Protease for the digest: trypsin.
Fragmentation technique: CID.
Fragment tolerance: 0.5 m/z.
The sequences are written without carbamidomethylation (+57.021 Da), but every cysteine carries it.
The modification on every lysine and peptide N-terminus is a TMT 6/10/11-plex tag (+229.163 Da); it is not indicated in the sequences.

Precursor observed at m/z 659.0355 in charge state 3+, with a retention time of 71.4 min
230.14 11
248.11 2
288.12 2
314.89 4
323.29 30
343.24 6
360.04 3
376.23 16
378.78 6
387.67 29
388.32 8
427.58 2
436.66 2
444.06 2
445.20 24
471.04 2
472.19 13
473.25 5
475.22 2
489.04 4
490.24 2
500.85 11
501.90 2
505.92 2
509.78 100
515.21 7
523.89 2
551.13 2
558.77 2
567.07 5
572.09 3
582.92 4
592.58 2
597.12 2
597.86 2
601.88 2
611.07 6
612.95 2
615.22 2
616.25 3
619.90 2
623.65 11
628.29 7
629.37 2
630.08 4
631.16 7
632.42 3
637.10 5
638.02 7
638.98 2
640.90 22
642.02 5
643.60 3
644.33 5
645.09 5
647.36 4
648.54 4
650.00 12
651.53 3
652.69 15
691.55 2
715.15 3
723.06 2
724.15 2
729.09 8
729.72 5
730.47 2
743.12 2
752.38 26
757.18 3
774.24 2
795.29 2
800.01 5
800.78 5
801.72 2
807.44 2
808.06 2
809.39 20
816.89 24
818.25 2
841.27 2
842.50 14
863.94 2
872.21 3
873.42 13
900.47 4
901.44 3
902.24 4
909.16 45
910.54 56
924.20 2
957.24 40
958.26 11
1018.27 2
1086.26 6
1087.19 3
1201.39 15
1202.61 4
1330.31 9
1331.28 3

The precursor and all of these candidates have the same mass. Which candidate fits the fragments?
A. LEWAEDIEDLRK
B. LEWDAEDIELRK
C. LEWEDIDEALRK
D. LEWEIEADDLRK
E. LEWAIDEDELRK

LEWAIDEDELRK, option E.

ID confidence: very strong
Labelled peaks: {"y3^2+": 323.29, "b1": 343.24, "y1": 376.23, "y4^2+": 387.67, "a2": 444.06, "y5^2+": 445.20, "b2": 472.19, "b2 isotope": 473.25, "y6-H2O^2+": 500.85, "y6^2+": 509.78, "y2-NH3": 515.21, "y7^2+": 567.07, "y8^2+": 623.65, "y3-NH3": 628.29, "y3-NH3 isotope": 629.37, "b4": 729.09, "y10^2+": 752.38, "y11^2+": 816.89, "b5": 842.50, "b6": 957.24, "b6 isotope": 958.26, "y6": 1018.27, "b7": 1086.26, "b7 isotope": 1087.19, "b8": 1201.39, "b9": 1330.31, "b9 isotope": 1331.28}